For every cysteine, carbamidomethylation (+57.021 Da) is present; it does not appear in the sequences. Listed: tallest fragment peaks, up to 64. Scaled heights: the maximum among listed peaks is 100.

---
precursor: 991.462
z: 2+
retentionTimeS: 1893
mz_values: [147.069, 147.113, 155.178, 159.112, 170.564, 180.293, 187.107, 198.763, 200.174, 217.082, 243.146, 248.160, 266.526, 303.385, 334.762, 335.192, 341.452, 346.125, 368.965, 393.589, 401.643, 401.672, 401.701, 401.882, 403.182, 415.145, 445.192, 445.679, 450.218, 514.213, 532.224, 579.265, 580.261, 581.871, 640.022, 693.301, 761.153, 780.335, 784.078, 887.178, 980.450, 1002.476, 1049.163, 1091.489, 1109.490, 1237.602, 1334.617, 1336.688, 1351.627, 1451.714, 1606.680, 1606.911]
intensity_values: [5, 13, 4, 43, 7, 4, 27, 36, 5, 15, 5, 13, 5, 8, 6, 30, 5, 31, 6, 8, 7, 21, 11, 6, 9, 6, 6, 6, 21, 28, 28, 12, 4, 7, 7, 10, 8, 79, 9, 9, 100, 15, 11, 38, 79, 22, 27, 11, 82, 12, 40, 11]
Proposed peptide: SVTDEVNKESISNEDSTK
Probability correct: 0.99
Modifications: none; Monoisotopic mass: 1980.9124 Da
Annotated peaks: 147.11 y1; 248.16 y2; 335.19 y3; 450.22 y4; 579.27 y5; 693.30 y6; 780.34 y7; 980.45 y9; 1109.49 y10; 1351.63 y12; 187.11 b2; 403.18 b4; 532.22 b5; 1002.48 b9; 1091.49 y10-H2O; 514.21 b5-H2O; 159.11 a2; 217.08 int TD; 243.15 int NK; 346.13 int TDE; 445.19 int VTDE

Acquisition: Species sampled: Schistosoma mansoni. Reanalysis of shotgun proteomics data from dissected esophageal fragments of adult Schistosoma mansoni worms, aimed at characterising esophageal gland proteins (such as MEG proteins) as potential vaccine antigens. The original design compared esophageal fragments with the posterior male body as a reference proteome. Sample details: material: esophageal fragment of adult worm; time: adult, 45 days after mouse infection. Protease: trypsin. The mass spectrometer was Q Exactive HF.